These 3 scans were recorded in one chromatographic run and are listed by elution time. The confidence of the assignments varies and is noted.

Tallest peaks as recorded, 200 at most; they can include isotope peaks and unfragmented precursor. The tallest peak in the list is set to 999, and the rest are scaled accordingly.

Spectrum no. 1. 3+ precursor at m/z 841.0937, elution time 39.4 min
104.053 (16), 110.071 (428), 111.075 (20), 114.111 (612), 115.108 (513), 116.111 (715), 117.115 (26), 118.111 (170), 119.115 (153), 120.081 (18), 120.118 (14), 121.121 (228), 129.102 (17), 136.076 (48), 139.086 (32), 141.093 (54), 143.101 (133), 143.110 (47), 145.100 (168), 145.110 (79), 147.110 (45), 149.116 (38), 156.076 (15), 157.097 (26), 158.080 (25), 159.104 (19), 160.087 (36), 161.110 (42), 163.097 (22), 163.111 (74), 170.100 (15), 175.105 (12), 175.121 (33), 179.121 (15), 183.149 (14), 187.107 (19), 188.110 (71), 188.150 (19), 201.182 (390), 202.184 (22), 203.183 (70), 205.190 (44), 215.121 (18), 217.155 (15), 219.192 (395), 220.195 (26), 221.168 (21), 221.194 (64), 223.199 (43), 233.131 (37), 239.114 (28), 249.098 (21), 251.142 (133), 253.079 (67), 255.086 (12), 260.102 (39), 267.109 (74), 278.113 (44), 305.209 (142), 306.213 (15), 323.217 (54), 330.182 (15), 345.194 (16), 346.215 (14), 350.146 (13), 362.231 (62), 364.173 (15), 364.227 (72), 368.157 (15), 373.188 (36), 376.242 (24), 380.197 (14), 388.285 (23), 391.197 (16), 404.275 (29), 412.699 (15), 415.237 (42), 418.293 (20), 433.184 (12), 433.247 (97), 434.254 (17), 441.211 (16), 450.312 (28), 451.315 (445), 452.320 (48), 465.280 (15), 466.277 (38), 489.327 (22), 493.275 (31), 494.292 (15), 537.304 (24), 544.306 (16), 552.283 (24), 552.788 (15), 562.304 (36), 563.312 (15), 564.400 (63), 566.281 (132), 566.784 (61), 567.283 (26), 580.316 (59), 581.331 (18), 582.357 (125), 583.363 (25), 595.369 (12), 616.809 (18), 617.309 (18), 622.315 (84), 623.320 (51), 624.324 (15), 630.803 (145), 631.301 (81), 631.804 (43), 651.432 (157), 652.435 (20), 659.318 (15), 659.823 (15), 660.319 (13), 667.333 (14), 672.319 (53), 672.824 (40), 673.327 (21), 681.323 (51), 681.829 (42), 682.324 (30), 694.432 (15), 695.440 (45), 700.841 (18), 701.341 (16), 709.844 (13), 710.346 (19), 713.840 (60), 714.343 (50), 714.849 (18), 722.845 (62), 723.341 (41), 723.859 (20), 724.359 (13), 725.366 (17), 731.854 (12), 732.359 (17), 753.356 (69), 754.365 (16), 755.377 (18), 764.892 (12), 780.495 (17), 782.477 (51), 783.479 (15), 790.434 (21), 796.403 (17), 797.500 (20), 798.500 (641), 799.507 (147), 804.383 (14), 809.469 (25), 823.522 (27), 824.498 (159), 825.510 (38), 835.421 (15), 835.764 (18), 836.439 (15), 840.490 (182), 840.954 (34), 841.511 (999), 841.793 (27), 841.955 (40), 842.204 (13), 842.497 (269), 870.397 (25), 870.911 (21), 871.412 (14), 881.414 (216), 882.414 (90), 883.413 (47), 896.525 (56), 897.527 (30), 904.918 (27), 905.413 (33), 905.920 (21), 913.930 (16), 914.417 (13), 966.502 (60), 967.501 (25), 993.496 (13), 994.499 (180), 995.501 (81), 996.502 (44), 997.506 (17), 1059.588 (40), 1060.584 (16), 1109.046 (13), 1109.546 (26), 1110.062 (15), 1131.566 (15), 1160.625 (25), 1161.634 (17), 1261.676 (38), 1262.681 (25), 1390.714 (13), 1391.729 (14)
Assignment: (itraq8)-GMEMAGIHETTYNSIMK(itraq8) (confidence 0.99)
Chemical formula: C94[13C]14H177N27[15N]2O33S3
Annotated peaks: 116.111 reporter ion, 114.111 reporter ion, 115.108 reporter ion, 451.315 y1+, 110.071 imm(H), 121.121 reporter ion, 881.414 b6+, 994.499 b7+, 118.111 reporter ion, 119.115 reporter ion, 630.803 b9++, 305.209 tag ion, 566.281 b8++, 582.357 y2+, 882.414 b6+ isotope, 622.315 b3+, 995.501 b7+ isotope, 631.301 b9++ isotope, 753.356 b4+, 362.231 b1+, 722.845 b11-H2O++, 566.784 b8++ isotope, 966.502 a7+, 896.525 y5+, 672.319 b10-H2O++, 782.477 y4+, 623.320 b3+ isotope, 681.323 b10++, 452.320 y1+ isotope, 136.076 imm(Y), 883.413 b6+ 2nd isotope, 695.440 y3+, 996.502 b7+ 2nd isotope, 631.804 b9++ 2nd isotope, 681.829 b10++ isotope, 723.341 b11-H2O++ isotope, 672.824 b10-H2O++ isotope, 1059.588 y6+, 1261.676 y8+, 373.188 MAGI internal, 905.413 b14-NH3++, 493.275 b2+, 897.527 y5+ isotope, 904.918 b14-H2O++, 117.115 reporter ion, 567.283 b8++ 2nd isotope, 1262.681 y8+ isotope, 583.363 y2+ isotope, 1160.625 y7+, 870.397 b13++, 967.501 a7+ isotope, 905.920 b14-NH3++ isotope, 673.327 b10-H2O++ 2nd isotope, 111.075 imm(H) isotope, 755.377 y10-H2O++, 1161.634 y7+ isotope, 732.359 b11++ isotope, 997.506 b7+ 3rd isotope, 754.365 b4+ isotope, 1060.584 y6+ isotope, 104.053 imm(M), 835.421 p-NH3+++, 783.479 y4+ isotope, 624.324 b3+ 2nd isotope, 465.280 a2+, 1131.566 b8+, 368.157 HET internal, 306.213 tag ion isotope, 1391.729 y9+ isotope, 804.383 b12-H2O++, 120.118 reporter ion, 350.146 HET-H2O internal, 1390.714 y9+, 731.854 b11++

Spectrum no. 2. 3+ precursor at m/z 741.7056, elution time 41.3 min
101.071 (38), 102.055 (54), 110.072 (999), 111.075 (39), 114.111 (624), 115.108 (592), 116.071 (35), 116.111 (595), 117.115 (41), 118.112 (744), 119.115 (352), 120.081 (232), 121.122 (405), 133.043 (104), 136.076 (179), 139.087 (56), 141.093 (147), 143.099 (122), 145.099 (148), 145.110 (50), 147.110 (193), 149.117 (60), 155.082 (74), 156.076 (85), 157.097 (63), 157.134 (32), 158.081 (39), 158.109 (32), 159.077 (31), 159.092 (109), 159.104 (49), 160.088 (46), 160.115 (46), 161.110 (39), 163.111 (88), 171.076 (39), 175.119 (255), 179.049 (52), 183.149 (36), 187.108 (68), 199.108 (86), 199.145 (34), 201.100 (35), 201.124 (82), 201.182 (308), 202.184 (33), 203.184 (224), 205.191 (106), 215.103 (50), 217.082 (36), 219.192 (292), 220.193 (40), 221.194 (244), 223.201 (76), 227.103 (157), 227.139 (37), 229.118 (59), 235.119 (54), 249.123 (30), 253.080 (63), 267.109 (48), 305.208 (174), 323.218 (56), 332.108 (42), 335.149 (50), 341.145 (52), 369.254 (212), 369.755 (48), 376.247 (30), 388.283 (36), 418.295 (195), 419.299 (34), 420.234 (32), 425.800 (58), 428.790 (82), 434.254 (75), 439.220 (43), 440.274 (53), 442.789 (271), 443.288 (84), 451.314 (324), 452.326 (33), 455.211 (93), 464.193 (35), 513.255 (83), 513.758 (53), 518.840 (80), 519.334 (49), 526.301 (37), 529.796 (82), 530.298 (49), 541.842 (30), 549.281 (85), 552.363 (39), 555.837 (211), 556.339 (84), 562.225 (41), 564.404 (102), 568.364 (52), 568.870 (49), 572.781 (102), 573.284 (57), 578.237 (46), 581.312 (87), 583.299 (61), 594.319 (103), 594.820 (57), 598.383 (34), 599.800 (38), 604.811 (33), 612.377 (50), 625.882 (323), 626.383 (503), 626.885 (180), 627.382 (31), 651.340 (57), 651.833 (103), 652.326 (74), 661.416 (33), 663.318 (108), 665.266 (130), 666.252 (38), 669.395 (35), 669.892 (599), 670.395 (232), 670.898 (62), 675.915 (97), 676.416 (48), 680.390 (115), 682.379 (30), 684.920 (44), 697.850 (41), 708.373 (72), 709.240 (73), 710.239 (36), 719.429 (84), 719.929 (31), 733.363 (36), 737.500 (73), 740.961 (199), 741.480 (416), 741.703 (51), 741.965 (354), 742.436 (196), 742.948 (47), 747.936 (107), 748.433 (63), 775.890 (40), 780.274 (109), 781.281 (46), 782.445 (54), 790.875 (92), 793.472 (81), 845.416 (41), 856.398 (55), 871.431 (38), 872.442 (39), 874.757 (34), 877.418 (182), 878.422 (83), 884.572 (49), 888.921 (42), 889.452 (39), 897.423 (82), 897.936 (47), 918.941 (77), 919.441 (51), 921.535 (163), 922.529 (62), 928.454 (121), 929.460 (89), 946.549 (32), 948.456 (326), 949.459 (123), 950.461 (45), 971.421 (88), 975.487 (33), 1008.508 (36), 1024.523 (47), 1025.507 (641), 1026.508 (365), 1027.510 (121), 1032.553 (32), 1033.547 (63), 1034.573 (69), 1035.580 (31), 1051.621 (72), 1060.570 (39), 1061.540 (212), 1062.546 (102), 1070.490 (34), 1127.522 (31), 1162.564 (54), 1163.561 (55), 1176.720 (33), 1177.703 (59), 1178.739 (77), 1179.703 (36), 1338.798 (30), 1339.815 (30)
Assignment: (itraq8)-EN(deam)NVDAIHPGYGFLSER (confidence 0.95)
Chemical formula: C91[13C]7H147N26[15N]O32
Annotated peaks: 110.072 imm(H), 118.112 reporter ion, 1025.507 y9+, 114.111 reporter ion, 116.111 reporter ion, 115.108 reporter ion, 121.122 reporter ion, 1026.508 y9+ isotope, 119.115 reporter ion, 948.456 b6+, 175.119 y1+, 1061.540 b7+, 877.418 b5+, 136.076 imm(Y), 949.459 b6+ isotope, 928.454 y8+, 1027.510 y9+ 2nd isotope, 663.318 b3+, 572.781 y10-H2O++, 1062.546 b7+ isotope, 929.460 y8+ isotope, 549.281 b2+, 513.255 y9++, 878.422 b5+ isotope, 434.254 b1+, 708.373 y6+, 1033.547 a7+, 573.284 y10-H2O++ isotope, 651.340 y5+, 1163.561 y10+ isotope, 1162.564 y10+, 102.055 imm(E), 513.758 y9++ isotope, 741.703 p+++, 950.461 b6+ 2nd isotope, 117.115 reporter ion, 872.442 y7+ isotope, 111.075 imm(H) isotope, 871.431 y7+, 599.800 b8++

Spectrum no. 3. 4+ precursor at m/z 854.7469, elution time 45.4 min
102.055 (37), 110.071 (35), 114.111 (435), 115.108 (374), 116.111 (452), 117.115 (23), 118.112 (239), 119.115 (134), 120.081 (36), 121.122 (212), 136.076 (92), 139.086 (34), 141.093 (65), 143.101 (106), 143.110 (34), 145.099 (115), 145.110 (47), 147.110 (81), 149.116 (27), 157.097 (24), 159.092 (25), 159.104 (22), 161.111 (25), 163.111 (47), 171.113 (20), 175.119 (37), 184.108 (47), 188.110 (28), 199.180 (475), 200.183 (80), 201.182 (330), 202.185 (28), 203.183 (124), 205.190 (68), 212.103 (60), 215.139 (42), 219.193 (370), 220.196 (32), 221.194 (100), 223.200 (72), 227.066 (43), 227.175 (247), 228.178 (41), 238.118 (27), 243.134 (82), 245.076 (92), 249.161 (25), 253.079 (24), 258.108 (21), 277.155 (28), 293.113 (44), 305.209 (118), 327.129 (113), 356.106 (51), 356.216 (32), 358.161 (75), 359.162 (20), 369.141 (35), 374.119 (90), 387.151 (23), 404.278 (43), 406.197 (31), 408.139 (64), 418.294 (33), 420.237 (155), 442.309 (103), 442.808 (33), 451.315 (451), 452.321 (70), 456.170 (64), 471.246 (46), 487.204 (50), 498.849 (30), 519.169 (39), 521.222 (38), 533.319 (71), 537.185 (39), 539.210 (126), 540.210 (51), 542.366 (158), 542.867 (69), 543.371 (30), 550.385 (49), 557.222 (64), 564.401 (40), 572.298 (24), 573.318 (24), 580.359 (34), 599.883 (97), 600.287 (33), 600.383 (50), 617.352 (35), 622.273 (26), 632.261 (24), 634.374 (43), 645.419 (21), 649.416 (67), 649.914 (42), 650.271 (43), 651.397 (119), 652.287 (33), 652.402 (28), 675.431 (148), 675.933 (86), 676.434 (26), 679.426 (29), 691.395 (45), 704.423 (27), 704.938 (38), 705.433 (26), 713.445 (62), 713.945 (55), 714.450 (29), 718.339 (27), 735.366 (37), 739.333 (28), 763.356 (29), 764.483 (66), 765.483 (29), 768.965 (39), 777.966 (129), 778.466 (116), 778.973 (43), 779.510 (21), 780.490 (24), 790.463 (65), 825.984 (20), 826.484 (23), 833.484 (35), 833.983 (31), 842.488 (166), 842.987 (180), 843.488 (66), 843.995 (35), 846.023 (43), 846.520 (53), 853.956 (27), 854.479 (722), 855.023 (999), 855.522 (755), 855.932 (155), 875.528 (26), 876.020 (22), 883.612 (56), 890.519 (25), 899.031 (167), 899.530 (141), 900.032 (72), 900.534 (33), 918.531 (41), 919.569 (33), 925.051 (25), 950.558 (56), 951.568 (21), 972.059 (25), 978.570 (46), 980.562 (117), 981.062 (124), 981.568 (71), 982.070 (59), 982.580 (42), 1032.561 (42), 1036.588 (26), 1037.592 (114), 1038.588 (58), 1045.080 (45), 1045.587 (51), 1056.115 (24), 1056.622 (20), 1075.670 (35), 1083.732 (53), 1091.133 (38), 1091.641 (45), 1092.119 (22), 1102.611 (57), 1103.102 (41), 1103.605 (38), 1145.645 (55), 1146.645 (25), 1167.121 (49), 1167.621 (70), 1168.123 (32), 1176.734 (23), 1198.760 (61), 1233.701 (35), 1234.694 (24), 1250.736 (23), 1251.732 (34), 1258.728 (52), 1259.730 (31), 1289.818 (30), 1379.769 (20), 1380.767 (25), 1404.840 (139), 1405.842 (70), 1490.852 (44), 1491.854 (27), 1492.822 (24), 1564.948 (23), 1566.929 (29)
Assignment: (itraq8)-VETGILK(itraq8)P(ox)GMVVNFAPTGPTTEVK(itraq8) selected as M+2 (confidence 0.70); or (itraq8)-VETGILK(itraq8)PGM(ox)VVNFAPTGPTTEVK(itraq8) selected as M+2 (confidence 0.20)
Annotated peaks for the first candidate: 116.111 reporter ion, 451.315 y1+, 114.111 reporter ion, 115.108 reporter ion, 118.112 reporter ion, 121.122 reporter ion, 675.431 b7++, 119.115 reporter ion, 305.209 tag ion, 675.933 b7++ isotope, 533.319 b2+, 452.321 y1+ isotope, 1258.728 b19-NH3++, 550.385 y2+, 978.570 y6+, 1091.641 b15++ isotope, 691.395 b4+, 634.374 b3+, 404.278 b1+, 1091.133 b15++, 102.055 imm(E), 1233.701 y9+, 617.352 y9++, 679.426 y3+, 875.528 b11++, 676.434 b7++ 2nd isotope, 925.051 b12++, 1234.694 y9+ isotope, 826.484 b10++ isotope, 117.115 reporter ion, 825.984 b10++

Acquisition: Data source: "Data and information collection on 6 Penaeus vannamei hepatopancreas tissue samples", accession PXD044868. Sample source (organism): Penaeus vannamei. Sample details: material: hepatopancreas; treatment: white spot syndrome virus infection; time: 12 h post infection. Proteins were proteolysed with trypsin. Mass spectrometer: Q Exactive HF.